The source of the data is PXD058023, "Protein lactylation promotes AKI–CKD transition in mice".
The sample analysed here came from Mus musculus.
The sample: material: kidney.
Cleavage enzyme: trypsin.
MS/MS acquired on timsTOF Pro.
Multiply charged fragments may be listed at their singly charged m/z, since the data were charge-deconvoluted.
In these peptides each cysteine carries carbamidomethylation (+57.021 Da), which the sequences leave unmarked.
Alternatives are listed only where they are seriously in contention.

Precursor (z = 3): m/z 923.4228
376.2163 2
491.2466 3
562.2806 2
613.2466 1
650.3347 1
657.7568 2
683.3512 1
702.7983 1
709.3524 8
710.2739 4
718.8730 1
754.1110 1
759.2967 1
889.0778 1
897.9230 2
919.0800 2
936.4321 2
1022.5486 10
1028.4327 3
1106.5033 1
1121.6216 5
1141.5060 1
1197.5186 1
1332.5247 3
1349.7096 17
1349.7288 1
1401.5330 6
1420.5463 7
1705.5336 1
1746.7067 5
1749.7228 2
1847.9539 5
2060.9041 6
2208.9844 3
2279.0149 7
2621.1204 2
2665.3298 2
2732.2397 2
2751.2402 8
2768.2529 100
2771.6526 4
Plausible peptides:
1. AMHQAQTMEGCSSPMVVK(+86.04)FADTQK - weak, 40%
Neutral mass: 2767.247 Da
Annotated peaks: y3 376.22 | y4 491.25 | y5 562.28 | b12-H2O²⁺ 657.76 | y6 709.35 | b13²⁺ 710.27 | y12²⁺ 718.87 | y8 1022.55 | b9 1028.43 | y19-H2O²⁺ 1106.50 | y9 1121.62 | b12 1332.52 | y11 1349.71 | b13-H2O 1401.53 | b16 1746.71 | precursor 2768.25